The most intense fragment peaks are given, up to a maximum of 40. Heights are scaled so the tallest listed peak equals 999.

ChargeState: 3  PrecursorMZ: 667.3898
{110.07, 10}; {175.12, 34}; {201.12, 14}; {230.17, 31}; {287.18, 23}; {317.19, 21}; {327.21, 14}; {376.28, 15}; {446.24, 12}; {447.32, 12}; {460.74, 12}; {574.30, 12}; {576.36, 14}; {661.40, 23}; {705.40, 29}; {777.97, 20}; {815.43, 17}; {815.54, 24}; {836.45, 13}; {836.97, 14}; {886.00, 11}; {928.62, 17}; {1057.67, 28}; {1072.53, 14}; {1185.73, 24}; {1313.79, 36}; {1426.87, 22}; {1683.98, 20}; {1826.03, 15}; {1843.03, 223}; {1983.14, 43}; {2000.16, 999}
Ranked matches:
#1 (+229.16)-VK(+229.16)ELEQQLQEAAR (99%)
Molecular formula: C81[13C]8H152N22[15N]2O27; Calculated monoisotopic mass: 1999.1468 Da; Explained intensity: 75%; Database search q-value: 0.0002; Protein: Pleckstrin homology-like domain family B member 1 (Phldb1, Q6PDH0); Protein positions: 739-751; Species: Mus musculus; Neutral mass: 1999.148 Da
Explained peaks:
* 175.12 = y1
* 230.17 = intact tag
* 317.19 = y3
* 446.24 = y4
* 574.30 = y5
* 661.40 = precursor-18(3+)
* 777.97 = b9(2+)
* 815.43 = y7
* 815.54 = b3
* 928.62 = b4
* 1057.67 = b5
* 1072.53 = y9
* 1185.73 = b6
* 1313.79 = b7
* 1426.87 = b8
* 1683.98 = b10
* 1826.03 = b12
* 2000.16 = precursor

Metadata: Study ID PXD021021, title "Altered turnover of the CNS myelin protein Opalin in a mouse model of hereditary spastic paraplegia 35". Derived from Mus musculus. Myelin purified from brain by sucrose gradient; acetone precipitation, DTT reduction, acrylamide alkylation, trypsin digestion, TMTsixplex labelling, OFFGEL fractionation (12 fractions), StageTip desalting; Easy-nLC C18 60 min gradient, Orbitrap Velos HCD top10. Sample conditions: material: brain myelin; mixed conditions: wild type and FA2H knockout at 6, 13 and 17 months. Cleavage enzyme: trypsin. Mass spectrometer: LTQ Orbitrap Velos. Fragment peaks have been charge-reduced to 1+ wherever their charge could be determined.